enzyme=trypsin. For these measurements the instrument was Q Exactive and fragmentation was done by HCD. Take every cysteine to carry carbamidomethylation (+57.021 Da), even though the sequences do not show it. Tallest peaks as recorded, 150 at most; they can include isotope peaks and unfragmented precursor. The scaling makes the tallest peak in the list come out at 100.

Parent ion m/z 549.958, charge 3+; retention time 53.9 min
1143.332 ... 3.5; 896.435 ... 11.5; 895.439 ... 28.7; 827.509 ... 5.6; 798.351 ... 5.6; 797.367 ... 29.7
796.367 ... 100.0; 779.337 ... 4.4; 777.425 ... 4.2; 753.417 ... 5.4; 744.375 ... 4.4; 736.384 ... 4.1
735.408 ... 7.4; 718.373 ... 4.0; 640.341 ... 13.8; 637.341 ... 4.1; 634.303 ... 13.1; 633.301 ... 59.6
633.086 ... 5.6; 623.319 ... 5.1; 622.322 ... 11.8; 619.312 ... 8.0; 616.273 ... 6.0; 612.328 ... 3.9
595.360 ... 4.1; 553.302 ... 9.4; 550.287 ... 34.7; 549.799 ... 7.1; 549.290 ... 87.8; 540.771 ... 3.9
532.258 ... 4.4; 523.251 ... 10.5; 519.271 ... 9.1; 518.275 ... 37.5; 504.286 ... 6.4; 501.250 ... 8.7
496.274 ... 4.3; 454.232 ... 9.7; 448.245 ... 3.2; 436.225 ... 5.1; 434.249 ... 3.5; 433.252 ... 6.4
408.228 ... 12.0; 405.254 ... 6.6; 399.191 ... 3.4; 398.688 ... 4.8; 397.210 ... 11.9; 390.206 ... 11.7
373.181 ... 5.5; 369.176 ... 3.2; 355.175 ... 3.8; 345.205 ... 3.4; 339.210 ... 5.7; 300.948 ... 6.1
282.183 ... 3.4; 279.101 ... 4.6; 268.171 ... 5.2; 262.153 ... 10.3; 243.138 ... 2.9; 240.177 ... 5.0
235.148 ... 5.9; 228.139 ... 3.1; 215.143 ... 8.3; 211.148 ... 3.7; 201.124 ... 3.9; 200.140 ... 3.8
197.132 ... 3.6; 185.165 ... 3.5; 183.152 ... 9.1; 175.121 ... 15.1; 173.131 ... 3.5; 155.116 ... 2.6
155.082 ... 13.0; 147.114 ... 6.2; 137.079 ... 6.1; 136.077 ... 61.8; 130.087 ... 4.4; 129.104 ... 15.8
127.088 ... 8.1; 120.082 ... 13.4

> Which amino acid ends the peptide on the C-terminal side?
Arginine, R.

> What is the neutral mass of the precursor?
The expression (m/z − 1.00728) × 3 evaluates to 1646.852 Da.

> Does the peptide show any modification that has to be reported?
No modifications to list.

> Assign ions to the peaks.
ion	m/z
a2+	127.09
Imm-Y	136.08
Imm-Y isotope	137.08
b2+	155.08
int. SI-CO	173.13
y1+	175.12
int. PI-CO	183.15
int. SI	201.12
int. PI	211.15
a3+	240.18
y2+	262.15
b3+	268.17
int. YD	279.10
int. PIA	282.18
b4+	339.21
y3-NH3+	373.18
y3+	390.21
int. PIAD	397.21
y6++	398.69
y6++ isotope	399.19
b5-H2O+	436.23
b5+	454.23
y4-NH3+	501.25
y4+	518.28
b6+	553.30
y5-NH3+	616.27
b7-H2O+	622.32
b7-H2O+ isotope	623.32
y5+	633.30
y5+ isotope	634.30
b7+	640.34
b8-H2O+	735.41
b8+	753.42
y6-NH3+	779.34
y6+	796.37
y6+ isotope	797.37
y7+	895.44
y7+ isotope	896.44

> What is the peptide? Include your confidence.
GPIADVSIVYDQQSR
Reliability: 99%
Lower-ranked matches: none close

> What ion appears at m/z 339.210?
m/z 339.210, ion b4+, the first 4 residues (GPIA), charge 1+.

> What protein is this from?
Transformer-2 protein homolog beta (TRA2B, P62995), residues 142 to 156.

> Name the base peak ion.
The signal at m/z 796.367 corresponds to y6+, namely the last 6 residues (YDQQSR), charge 1+.